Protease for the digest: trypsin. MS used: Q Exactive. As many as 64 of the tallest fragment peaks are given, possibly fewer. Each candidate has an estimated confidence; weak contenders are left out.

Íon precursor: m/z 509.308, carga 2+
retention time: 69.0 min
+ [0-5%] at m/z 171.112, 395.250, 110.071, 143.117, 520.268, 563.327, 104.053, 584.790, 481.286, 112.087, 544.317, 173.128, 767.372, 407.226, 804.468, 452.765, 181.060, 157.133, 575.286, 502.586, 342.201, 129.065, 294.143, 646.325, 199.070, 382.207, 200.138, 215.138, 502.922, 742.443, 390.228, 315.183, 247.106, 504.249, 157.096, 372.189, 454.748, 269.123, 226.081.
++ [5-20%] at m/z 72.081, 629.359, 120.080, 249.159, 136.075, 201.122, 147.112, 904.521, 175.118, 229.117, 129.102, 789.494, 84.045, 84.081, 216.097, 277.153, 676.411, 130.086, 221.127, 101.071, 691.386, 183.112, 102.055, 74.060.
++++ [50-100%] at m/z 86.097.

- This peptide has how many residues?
  Residues: 8.

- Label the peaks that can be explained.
  147.11 = y1 +K | 407.23 = y3 +PY | 563.33 = y4 +R | 676.41 = y5 +L | 789.49 = y6 +L | 395.25 = y6^2 | 904.52 = y7 +D | 452.77 = y7^2 | 229.12 = b2 +LD | 342.20 = b3 +L | 129.10 = y1-H2O | 130.09 = y1-NH3 | 201.12 = a2 | 84.08 = imm(K-NH3) | 86.10 = imm(L/I) | 112.09 = imm(R-NH3) | 136.08 = imm(Y)

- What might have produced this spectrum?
  LDLLRPYK (confident, 99%)

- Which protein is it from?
  F5/8 type C domain-containing protein (A0A671TNG7), residues 221 to 228 (other genes whose proteins hold it: 8).

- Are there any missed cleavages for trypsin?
  No, none.